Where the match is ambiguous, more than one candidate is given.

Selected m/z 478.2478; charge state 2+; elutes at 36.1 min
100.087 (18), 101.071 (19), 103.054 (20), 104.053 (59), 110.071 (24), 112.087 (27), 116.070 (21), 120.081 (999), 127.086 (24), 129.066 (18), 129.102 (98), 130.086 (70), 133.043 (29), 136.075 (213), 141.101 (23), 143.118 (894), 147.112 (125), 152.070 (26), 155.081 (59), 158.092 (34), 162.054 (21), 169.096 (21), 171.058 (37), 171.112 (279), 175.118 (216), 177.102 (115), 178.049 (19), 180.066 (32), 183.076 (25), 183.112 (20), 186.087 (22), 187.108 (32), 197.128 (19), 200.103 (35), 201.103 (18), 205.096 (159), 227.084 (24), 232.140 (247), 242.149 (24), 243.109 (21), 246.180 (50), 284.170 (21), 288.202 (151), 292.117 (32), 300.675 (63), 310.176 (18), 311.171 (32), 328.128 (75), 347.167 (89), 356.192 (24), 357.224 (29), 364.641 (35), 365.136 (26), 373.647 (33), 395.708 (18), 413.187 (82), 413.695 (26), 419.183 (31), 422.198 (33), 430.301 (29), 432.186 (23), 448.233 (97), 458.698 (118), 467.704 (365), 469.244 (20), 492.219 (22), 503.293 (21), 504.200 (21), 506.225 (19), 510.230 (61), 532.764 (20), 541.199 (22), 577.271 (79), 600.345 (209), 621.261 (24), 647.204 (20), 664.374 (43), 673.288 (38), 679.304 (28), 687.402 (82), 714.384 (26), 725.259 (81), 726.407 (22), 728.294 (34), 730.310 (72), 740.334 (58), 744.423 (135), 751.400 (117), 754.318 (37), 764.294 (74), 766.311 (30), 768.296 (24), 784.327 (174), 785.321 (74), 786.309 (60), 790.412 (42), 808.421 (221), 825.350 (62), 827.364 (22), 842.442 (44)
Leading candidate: FGSSM(+15.99)ALVK - 99%
Theoretical neutral mass: 954.4845 Da | Error: -3.6 ppm | Matched intensity: 30% | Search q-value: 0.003 | Protein: Glycolipid transfer protein domain-containing protein (AXG93_4332s1210, A0A176W3L3) | Location: 81-89 | Precursor neutral mass: 954.481 Da
Fragment matches: 147.11: y1 | 246.18: y2 | 430.30: y4 | 664.37: y6 | 751.40: y7 | 808.42: y8 | 205.10: b2 | 129.10: y1-H2O | 130.09: y1-NH3 | 687.40: y7-CH4SO | 744.42: y8-CH4SO | 790.41: y8-H2O | 395.71: y8-H2O++ | 177.10: a2 | 469.24: prec-H2O++ | 104.05: M immonium | 120.08: F immonium

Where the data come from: The sample was obtained from Marchantia polymorpha. Protein cleavage by trypsin. Mass spectrometer: Q Exactive Plus. Fragmentation method: HCD.